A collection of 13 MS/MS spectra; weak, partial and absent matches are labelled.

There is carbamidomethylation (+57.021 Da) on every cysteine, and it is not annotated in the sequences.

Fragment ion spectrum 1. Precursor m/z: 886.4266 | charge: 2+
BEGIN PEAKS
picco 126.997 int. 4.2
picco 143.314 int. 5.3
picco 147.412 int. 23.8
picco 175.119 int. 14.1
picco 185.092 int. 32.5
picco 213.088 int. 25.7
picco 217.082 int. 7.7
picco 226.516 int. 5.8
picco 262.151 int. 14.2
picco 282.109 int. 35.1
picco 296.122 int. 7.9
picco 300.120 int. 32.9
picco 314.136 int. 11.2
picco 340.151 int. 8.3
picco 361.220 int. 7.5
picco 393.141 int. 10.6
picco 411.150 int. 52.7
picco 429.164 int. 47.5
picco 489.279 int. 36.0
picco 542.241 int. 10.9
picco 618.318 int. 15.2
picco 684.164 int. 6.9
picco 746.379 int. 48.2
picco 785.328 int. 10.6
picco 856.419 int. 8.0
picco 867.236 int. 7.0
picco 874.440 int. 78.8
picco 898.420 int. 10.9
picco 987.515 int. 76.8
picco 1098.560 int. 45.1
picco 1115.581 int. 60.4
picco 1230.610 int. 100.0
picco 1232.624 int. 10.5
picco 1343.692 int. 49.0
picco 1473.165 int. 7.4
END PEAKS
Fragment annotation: {"175.12": "y1", "262.15": "y2", "361.22": "y3", "489.28": "y5", "618.32": "y6", "746.38": "y7", "874.44": "y8", "987.52": "y9", "1115.58": "y10", "1230.61": "y11", "1343.69": "y12", "213.09": "b2", "300.12": "b3", "429.16": "b4", "542.24": "b5", "785.33": "b7", "898.42": "b8", "856.42": "y8-H2O", "1098.56": "y10-NH3", "282.11": "b3-H2O", "411.15": "b4-H2O", "185.09": "a2", "217.08": "internal SE", "296.12": "internal PSE-H2O", "314.14": "internal PSE"}
Peptide matches:
- DPSEIDQLQQEGAVSR 0.99
Mods: none | Chemical formula: C72H118N22O30 | Explained intensity: 90% | Species: Trichoplusia ni | Observed mass: 1770.839 Da

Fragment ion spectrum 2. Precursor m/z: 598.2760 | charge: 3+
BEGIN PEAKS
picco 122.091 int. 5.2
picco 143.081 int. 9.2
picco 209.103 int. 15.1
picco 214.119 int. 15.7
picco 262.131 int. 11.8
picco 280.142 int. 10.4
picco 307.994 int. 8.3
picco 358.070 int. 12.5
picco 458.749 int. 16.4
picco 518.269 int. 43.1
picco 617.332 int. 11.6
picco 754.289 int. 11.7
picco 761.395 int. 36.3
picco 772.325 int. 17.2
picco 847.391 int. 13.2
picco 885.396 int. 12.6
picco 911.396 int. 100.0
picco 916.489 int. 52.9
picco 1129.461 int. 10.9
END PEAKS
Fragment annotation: {"518.27": "y5", "617.33": "y6", "761.40": "y8", "772.33": "b7", "885.40": "b8", "754.29": "b7-H2O", "214.12": "internal GVG"}
Peptide matches:
- TETHSDTIM[Oxidation]SGVGSAQR 0.90
Mods: oxidation on M9 | Chemical formula: C70H117N23O30S | Explained intensity: 36% | Observed mass: 1791.806 Da

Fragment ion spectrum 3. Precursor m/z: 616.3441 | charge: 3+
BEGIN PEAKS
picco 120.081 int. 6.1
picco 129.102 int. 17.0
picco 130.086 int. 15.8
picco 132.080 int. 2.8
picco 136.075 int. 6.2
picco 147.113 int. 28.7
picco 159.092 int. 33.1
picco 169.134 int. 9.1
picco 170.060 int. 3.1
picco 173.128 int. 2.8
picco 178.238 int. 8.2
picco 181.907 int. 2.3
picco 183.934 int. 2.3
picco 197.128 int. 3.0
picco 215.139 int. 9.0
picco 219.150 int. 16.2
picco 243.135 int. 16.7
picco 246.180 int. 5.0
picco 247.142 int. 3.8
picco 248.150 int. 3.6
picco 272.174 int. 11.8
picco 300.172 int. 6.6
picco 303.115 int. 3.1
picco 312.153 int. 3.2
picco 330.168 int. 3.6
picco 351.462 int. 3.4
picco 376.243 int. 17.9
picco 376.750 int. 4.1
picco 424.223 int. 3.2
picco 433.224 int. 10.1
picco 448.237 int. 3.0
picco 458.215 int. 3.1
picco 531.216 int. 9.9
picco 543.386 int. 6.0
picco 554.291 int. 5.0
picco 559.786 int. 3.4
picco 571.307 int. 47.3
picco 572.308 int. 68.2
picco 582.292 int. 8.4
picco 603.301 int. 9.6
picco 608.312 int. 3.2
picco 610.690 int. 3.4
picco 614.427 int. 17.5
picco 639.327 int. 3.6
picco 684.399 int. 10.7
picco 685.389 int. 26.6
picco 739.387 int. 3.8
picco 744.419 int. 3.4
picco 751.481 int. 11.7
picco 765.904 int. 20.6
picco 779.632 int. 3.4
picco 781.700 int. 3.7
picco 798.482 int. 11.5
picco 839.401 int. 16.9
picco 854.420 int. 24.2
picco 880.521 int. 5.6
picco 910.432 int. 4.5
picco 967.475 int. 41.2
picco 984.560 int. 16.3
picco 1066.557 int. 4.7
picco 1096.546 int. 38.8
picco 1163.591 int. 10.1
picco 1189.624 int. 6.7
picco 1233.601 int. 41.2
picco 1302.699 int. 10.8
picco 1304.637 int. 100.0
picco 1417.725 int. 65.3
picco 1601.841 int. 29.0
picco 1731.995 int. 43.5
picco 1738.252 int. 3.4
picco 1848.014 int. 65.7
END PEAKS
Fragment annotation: {"147.11": "y1", "246.18": "y2", "543.39": "y5", "614.43": "y6", "751.48": "y7", "376.24": "y7++", "880.52": "y8", "1732.00": "y15", "458.22": "b3", "854.42": "b7", "1096.55": "b9", "1233.60": "b10", "1304.64": "b11", "1417.73": "b12", "765.90": "b13++", "1601.84": "b14", "129.10": "y1-H2O", "130.09": "y1-NH3", "215.14": "internal EL-CO", "243.14": "internal EL", "159.09": "Imm-W"}
Peptide matches:
- DWRPELGLEHALLAVK 0.99
Mods: none | Chemical formula: C85H135N23O23 | Explained intensity: 51% | Observed mass: 1846.010 Da

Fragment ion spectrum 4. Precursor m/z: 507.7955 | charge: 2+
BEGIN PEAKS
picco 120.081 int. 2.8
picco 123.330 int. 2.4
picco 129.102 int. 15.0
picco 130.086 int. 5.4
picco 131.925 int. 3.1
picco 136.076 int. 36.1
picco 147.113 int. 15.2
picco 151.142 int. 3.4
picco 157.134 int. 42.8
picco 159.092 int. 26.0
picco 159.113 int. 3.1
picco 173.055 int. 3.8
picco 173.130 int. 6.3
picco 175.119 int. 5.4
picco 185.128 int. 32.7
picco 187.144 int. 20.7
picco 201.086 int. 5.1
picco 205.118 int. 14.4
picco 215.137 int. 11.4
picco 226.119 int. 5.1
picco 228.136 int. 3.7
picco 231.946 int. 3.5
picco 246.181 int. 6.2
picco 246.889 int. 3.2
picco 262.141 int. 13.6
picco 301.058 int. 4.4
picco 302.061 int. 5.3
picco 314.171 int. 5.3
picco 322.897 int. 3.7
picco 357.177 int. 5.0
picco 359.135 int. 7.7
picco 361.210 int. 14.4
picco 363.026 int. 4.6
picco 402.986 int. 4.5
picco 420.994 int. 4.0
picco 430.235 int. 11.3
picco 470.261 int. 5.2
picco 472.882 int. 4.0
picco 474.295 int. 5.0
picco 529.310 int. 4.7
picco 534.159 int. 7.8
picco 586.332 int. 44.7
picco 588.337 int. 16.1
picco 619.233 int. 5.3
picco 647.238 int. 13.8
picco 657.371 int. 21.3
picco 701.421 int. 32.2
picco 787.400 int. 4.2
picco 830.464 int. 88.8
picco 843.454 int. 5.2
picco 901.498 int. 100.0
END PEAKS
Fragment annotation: {"147.11": "y1", "262.14": "y2", "361.21": "y3", "474.30": "y4", "588.34": "y5", "701.42": "y6", "830.46": "y7", "901.50": "y8", "185.13": "b2", "314.17": "b3", "129.10": "y1-H2O", "130.09": "y1-NH3", "157.13": "a2", "201.09": "internal AE", "228.14": "internal LN", "357.18": "internal ELN", "470.26": "internal ELNL"}
Peptide matches:
- IAELNLVDK 0.99
Mods: none | Chemical formula: C45H79N11O15 | Explained intensity: 56% | Observed mass: 1013.576 Da

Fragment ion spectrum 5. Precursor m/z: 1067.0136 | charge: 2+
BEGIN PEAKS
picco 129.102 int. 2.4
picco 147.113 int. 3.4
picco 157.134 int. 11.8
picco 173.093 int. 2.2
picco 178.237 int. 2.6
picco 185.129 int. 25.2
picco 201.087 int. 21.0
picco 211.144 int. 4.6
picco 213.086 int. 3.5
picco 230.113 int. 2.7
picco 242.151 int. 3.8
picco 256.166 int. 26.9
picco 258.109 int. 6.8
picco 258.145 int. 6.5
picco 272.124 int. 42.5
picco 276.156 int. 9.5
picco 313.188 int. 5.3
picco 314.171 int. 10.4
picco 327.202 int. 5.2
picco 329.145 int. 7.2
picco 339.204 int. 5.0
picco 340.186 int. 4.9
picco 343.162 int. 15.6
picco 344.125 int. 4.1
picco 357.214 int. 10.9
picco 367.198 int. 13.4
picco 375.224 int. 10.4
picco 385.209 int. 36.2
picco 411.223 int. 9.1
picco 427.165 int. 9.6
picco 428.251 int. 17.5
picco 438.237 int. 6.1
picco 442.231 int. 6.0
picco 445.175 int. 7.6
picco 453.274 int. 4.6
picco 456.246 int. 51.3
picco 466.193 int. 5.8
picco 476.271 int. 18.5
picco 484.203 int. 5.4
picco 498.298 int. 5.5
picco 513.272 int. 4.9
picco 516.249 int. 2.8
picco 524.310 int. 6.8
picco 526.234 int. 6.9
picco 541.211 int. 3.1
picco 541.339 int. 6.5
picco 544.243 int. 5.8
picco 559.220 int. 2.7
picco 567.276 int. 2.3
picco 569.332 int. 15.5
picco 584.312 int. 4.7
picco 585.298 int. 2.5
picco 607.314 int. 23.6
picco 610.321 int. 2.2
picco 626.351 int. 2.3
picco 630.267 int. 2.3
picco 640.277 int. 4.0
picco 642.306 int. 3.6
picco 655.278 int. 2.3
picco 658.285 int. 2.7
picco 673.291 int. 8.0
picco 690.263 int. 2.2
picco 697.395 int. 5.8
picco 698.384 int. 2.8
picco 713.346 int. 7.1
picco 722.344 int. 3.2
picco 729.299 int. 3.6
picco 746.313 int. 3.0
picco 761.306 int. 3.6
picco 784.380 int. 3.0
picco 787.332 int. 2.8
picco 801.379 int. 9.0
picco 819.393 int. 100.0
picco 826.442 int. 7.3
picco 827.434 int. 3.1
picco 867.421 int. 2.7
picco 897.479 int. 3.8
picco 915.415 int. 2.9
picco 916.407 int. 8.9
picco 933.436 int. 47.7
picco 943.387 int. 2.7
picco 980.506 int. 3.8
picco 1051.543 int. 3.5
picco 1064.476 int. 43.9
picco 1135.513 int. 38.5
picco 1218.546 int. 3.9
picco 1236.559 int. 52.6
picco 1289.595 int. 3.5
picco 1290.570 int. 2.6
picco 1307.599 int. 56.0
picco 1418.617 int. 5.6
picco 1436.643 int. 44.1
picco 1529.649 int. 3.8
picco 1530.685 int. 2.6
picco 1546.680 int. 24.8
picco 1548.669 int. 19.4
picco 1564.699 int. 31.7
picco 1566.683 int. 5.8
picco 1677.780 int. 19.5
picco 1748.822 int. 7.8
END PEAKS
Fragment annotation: {"147.11": "y1", "276.16": "y2", "375.22": "y3", "476.27": "y4", "607.31": "y5", "722.34": "y6", "819.39": "y7", "933.44": "y8", "1064.48": "y9", "1135.51": "y10", "1236.56": "y11", "1307.60": "y12", "1436.64": "y13", "1564.70": "y14", "1677.78": "y15", "1748.82": "y16", "185.13": "b2", "256.17": "b3", "385.21": "b4", "456.25": "b5", "569.33": "b6", "697.40": "b7", "129.10": "y1-H2O", "258.15": "y2-H2O", "357.21": "y3-H2O", "801.38": "y7-H2O", "916.41": "y8-NH3", "1218.55": "y11-H2O", "1289.60": "y12-H2O", "1290.57": "y12-NH3", "1546.68": "y14-H2O", "367.20": "b4-H2O", "438.24": "b5-H2O", "980.51": "b10-H2O", "1051.54": "b11-H2O", "157.13": "a2", "428.25": "a5", "173.09": "internal AT", "201.09": "internal AE", "213.09": "internal PD", "230.11": "internal QE-CO", "242.15": "internal IQ", "258.11": "internal QE", "272.12": "internal AEA", "313.19": "internal AIQ", "314.17": "internal LAE", "329.15": "internal QEA", "442.23": "internal EAIQ", "445.18": "internal PDMT", "544.24": "internal PDMTV", "673.29": "internal PDMTVE"}
Peptide matches:
- ALAEAIQEATAMNPDMTVEK 0.99
Mods: none | Chemical formula: C89H149N23O33S2 | Explained intensity: 80% | Observed mass: 2132.013 Da

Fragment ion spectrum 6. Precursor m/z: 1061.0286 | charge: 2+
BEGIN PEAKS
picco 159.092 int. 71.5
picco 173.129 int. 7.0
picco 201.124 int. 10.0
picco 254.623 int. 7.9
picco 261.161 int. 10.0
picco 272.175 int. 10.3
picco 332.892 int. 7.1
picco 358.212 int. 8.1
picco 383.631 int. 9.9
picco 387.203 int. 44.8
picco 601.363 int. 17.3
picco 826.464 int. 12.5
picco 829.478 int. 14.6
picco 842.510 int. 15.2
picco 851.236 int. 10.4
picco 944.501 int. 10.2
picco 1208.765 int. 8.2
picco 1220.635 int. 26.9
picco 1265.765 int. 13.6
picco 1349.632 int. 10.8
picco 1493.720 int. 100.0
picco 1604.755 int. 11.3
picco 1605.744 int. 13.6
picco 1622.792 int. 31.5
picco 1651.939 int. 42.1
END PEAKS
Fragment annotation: {"601.36": "y5", "829.48": "y7", "944.50": "y8", "1220.64": "y10", "1349.63": "y11", "1493.72": "y13", "201.12": "b2", "387.20": "b3", "1604.76": "y14-NH3", "173.13": "a2", "159.09": "Imm-W"}
Peptide matches:
- SLWIQGSEFEDLDEIIAR 0.90
Mods: none | Chemical formula: C95H145N23O32 | Explained intensity: 62% | Observed mass: 2120.043 Da

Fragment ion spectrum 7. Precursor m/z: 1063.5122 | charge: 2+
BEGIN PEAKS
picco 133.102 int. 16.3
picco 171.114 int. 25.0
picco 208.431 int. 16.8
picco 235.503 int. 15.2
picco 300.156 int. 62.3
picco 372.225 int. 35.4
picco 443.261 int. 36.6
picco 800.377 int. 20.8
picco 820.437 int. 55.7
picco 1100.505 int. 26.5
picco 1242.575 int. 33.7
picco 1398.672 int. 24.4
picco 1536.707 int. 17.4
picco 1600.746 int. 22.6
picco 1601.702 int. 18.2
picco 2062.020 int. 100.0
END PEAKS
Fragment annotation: {"372.23": "y4", "443.26": "y5", "800.38": "y17++", "171.11": "b2", "300.16": "b3", "820.44": "b8"}
Peptide matches:
- AVEVQHGVAAM[Oxidation]SLDSGDAGPAK 0.90
Mods: oxidation on M11 | Chemical formula: C88H144N26O33S | Explained intensity: 45% | Species: Trichoplusia ni | Observed mass: 2125.010 Da

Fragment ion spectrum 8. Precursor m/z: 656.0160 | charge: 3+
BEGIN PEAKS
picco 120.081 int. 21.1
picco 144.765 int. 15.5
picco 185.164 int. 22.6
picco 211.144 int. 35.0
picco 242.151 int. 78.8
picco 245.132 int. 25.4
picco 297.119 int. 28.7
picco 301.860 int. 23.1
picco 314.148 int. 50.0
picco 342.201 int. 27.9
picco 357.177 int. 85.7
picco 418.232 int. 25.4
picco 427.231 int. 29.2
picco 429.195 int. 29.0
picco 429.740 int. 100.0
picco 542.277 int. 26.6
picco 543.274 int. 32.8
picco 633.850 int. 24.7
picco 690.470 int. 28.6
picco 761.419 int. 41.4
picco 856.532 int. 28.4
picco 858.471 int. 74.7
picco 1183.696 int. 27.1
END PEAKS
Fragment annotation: {"418.23": "y4", "761.42": "y7", "858.47": "y8", "429.74": "y8++", "357.18": "internal DQI", "120.08": "Imm-F"}
Peptide matches:
- VSFDQIFTGIPPVFPSSK 0.60
Observed mass: 1965.026 Da

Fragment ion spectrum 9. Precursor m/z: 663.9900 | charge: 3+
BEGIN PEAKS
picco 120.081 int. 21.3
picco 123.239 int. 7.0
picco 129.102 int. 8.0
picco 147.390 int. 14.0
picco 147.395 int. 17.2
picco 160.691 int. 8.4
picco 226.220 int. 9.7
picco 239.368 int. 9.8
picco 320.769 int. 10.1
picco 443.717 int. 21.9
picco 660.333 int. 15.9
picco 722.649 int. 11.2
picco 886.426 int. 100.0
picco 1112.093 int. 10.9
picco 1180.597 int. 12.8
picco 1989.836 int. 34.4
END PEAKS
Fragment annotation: {"660.33": "y5", "886.43": "y7", "443.72": "y7++", "120.08": "Imm-F"}
Peptide matches:
- VVWGFAESDLPEEINER 0.60
Observed mass: 1988.948 Da

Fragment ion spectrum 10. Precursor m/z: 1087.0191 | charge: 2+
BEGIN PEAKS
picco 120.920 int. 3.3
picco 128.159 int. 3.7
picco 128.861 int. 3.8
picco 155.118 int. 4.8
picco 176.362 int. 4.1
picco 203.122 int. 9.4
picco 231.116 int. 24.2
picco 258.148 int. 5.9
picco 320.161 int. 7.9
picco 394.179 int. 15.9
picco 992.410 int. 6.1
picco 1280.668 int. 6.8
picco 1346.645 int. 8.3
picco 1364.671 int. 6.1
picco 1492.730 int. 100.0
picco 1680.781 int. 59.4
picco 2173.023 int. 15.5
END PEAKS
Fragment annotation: {"1492.73": "y12", "1680.78": "y14", "231.12": "b2", "394.18": "b3", "258.15": "y2-NH3", "203.12": "a2", "2173.02": "precursor", "320.16": "internal YVG"}
Peptide matches:
- VMYVGMPDTEDRYDILQK 0.90
Mods: none | Chemical formula: C95H149N23O31S2 | Explained intensity: 83% | Species: Trichoplusia ni | Observed mass: 2172.024 Da

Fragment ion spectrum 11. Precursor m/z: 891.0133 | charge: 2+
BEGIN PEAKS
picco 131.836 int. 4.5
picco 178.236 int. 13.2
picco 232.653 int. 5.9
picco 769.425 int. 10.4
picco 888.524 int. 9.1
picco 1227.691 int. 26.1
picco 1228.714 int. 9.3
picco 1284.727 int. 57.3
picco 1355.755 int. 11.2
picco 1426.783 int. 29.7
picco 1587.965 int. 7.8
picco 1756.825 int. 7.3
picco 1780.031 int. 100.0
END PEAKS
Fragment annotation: {"888.52": "y7", "1227.69": "y10", "1284.73": "y11", "1355.76": "y12", "1426.78": "y13", "769.43": "y14-NH3++"}
Peptide matches:
- ILQAAGPELKEEIITR 0.90
Mods: none | Chemical formula: C79H137N21O25 | Explained intensity: 49% | Species: Trichoplusia ni | Observed mass: 1780.012 Da

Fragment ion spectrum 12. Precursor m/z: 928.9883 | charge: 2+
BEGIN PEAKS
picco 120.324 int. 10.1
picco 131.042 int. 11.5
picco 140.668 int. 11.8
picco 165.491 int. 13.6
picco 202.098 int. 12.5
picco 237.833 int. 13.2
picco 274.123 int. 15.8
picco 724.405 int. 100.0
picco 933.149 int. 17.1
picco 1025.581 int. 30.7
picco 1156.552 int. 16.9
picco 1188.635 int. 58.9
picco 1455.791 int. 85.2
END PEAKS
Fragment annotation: {"724.41": "y8", "1025.58": "y11", "1188.64": "y12", "1455.79": "y15", "274.12": "b2"}
Peptide matches:
- LCQPAVYTSIPPVAGGAR 0.90
Mods: only the fixed ones | Chemical formula: C82H133N23O24S | Explained intensity: 73% | Species: Trichoplusia ni | Observed mass: 1855.962 Da

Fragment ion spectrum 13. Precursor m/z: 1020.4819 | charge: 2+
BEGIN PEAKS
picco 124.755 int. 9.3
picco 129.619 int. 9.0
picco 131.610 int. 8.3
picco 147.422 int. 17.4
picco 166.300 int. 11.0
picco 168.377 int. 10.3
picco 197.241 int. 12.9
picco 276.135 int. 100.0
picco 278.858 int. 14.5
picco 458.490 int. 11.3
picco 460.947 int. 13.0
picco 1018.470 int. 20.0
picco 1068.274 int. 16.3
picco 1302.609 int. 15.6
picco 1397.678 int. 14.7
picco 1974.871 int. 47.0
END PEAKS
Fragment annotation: {"1018.47": "y9", "1302.61": "y12", "276.14": "b2"}
Peptide matches:
- FQVYAENGITEQTGEEPK 0.60
Observed mass: 2038.949 Da

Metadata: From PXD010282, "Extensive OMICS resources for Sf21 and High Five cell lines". Organisms in this study: Spodoptera frugiperda and Trichoplusia ni. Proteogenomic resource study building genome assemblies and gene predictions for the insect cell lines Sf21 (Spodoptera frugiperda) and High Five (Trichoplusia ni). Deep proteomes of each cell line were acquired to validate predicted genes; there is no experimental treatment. Peptides were generated by digestion with trypsin. Fragments with a clear isotope pattern were recalculated as singly charged ions.